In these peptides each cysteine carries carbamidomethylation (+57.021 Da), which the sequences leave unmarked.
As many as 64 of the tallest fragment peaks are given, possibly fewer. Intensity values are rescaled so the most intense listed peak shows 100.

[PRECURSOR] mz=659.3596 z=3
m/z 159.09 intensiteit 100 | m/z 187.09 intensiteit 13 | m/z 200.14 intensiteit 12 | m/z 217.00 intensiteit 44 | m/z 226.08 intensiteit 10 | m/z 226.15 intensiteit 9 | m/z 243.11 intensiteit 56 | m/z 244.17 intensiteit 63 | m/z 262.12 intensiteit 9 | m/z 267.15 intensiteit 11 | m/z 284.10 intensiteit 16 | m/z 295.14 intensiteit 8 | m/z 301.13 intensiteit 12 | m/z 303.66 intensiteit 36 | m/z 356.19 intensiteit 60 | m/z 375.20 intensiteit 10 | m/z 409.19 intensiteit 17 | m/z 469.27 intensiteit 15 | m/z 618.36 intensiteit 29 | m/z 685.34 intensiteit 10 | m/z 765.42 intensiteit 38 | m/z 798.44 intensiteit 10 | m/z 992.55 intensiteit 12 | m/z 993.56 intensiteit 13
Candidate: NQLISEIWNIFFNIPK, 0.99
Chemical formula: C95H142N22O24; Calculated monoisotopic mass: 1975.0567 Da; Taxon: Streptococcus mutans; Precursor neutral mass: 1975.057 Da
Peak labels: y2 (244.17), y5 (618.36), y6 (765.42), y8 (992.55), b2 (243.11), b3 (356.19), b4 (469.27), b6 (685.34), b7 (798.44), y2-H2O (226.15), b2-NH3 (226.08), int(FN) (262.12), int(FF-CO) (267.15), int(FF) (295.14), int(NIF) (375.20), int(FFN) (409.19), immonium W (159.09), y8 M+1 (993.56)

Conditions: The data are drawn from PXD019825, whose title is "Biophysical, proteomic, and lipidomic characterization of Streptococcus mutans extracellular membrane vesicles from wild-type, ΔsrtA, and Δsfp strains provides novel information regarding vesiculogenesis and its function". The sample is from Streptococcus mutans serotype C. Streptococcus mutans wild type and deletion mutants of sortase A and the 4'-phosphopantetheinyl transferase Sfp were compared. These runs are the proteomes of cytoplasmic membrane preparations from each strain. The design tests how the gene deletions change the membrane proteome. Sample details: material: cytoplasmic membrane; medium: Terleckyj defined medium; genotype: wild type. The peptides result from digestion with trypsin. Mass spectrometer used: Q Exactive HF.